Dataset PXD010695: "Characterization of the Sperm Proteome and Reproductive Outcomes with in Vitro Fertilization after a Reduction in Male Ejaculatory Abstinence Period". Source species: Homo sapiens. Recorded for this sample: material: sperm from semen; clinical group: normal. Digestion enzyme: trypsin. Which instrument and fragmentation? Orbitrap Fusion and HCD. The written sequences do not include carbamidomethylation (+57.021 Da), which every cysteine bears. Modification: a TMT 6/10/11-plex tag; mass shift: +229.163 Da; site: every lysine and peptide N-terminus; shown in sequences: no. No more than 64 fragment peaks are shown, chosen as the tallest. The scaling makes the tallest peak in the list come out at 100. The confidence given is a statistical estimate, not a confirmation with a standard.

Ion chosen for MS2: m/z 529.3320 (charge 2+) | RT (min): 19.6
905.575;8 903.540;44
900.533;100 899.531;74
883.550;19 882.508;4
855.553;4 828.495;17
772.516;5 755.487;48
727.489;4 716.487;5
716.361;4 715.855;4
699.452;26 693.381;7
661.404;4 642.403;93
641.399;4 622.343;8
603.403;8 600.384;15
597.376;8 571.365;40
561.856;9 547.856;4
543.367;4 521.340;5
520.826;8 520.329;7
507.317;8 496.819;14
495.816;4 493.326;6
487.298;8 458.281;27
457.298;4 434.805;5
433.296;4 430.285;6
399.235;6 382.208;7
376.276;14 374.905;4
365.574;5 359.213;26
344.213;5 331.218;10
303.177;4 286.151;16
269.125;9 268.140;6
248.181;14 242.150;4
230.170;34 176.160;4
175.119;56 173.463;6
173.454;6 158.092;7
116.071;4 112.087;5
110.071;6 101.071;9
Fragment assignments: 175.119 y1+, 303.177 y2+, 487.298 y4+, 600.384 y5+, 699.452 y6+, 359.213 b1+, 458.281 b2+, 571.365 b3+, 642.403 b4+, 755.487 b5+, 883.550 b6+, 158.092 y1-NH3+, 286.151 y2-NH3+, 399.235 y3-NH3+, 331.218 a1+, 430.285 a2+, 543.367 a3+, 727.489 a5+, 855.553 a6+, 520.329 p-H2O++, 242.150 int(LQ), 101.071 Imm-Q, 112.087 Imm-R-NH3, 230.170 tag ion, 520.826 p-H2O++ iso1
Leading candidate: EVIALQR
Confidence: secure
Mods: only the fixed ones | Chemical formula: C44[13C]4H85N12[15N]O13 | Intensity explained: 52% | Protein match: DmX-like protein 1 (DMXL1, Q9Y485) | Species: Homo sapiens | Measured neutral mass: 1056.649 Da